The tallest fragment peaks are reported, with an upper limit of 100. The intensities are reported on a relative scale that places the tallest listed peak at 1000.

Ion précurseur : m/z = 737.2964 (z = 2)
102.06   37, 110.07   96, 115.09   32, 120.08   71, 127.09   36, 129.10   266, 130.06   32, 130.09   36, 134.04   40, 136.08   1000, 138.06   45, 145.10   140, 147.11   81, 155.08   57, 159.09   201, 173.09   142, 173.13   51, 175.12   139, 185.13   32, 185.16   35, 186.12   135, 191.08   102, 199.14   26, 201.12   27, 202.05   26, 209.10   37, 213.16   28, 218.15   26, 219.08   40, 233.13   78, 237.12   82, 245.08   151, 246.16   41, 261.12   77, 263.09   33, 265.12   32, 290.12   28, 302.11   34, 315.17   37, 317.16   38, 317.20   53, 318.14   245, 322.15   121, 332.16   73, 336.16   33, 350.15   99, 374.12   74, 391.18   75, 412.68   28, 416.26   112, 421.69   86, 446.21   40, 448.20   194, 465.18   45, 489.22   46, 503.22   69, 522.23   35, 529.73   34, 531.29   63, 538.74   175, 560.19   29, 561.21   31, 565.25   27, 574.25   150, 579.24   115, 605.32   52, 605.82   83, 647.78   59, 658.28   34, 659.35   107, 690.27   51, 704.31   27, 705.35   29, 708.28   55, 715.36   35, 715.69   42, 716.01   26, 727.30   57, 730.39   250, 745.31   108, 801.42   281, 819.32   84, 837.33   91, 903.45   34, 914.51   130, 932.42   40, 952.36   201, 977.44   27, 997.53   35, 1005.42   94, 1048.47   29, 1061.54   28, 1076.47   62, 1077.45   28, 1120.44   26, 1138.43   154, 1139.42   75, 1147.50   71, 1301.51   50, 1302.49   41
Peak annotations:
134.04: y1
263.09: y2
391.18: y3
448.20: y4
579.24: y5
708.28: y6
837.33: y7
952.36: y8
1138.43: y9
1301.51: y10
173.09: b2
336.16: b3
522.23: b4
245.08: y2-H2O
690.27: y6-H2O
819.32: y7-H2O
561.21: y9-NH3²⁺
155.08: b2-H2O
318.14: b3-H2O
145.10: a2
315.17: int(GKE)
374.12: int(DEE)
446.21: int(EMGK)
465.18: int(YWD)
102.06: E immonium
136.08: Y immonium
159.09: W immonium
First choice: ATYWDEEMGKED (prob. 99%)
Modifications: none; Theoretical neutral mass: 1472.5766 Da; Mass error: +1.1 ppm; Bond coverage: 10 of 11; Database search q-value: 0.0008; Taxon: Ectocarpus siliculosus; Neutral mass: 1472.578 Da; Specificity: one end was not made by the enzyme; Order not shown by the fragments: A1-T2

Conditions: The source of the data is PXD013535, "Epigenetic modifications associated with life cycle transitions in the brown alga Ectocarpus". The biological source of the sample is Ectocarpus siliculosus. Experimental condition: strain: Ec32; material: histones from isolated nuclei; extract: acid-extracted histones, SDS-PAGE gel band, protease digest. Digest: trypsin. Acquisition details: instrument Q Exactive HF-X, fragmentation HCD.